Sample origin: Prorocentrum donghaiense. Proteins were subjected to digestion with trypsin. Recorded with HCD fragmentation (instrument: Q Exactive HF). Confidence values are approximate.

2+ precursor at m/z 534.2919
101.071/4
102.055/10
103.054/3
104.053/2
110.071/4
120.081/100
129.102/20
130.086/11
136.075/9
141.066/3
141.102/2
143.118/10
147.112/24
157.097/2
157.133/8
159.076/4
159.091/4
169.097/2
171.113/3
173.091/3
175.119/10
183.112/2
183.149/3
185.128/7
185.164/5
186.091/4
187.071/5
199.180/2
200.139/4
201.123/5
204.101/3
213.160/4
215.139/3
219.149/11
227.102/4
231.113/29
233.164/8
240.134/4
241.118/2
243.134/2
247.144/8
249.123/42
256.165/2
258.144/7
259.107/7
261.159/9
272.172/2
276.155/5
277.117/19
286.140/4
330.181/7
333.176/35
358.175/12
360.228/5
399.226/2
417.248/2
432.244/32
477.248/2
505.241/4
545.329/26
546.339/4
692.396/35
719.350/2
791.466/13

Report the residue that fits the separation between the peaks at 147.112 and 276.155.
Observed difference: 129.043. Matching residue: glutamate (E). Residue mass: 129.043.

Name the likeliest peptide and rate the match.
EFVFLVGEK
Confidence: 0.99
Alternative assignments: nothing close

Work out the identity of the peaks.
102.055: a1, 120.081: Imm-F, 129.102: y1-H2O, 130.086: y1-NH3, 147.112: y1, 157.097: internal VG, 159.076: internal GE-CO, 185.164: internal LV-CO, 187.071: internal GE, 213.160: internal LV, 219.149: internal FV-CO, 233.164: internal FL-CO, 247.144: internal FV, 249.123: a2, 258.144: y2-H2O, 259.107: b2-H2O, 261.159: internal FL, 276.155: y2, 277.117: b2, 286.140: internal VGE, 333.176: y3, 358.175: b3-H2O, 360.228: internal VFL, 399.226: internal LVGE, 417.248: internal FLVG, 432.244: y4, 505.241: b4-H2O, 545.329: y5, 692.396: y6, 791.466: y7

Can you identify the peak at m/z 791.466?
m/z 791.466 represents y7, namely the last 7 residues (VFLVGEK), charge 1+.

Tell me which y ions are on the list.
y1, y2, y3, y4, y5, y6 and y7.

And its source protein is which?
Uncharacterized protein (PCOR1329_LOCUS62465, A0ABN9W287, Prorocentrum cordatum), residues 128 to 136.

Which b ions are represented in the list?
b2.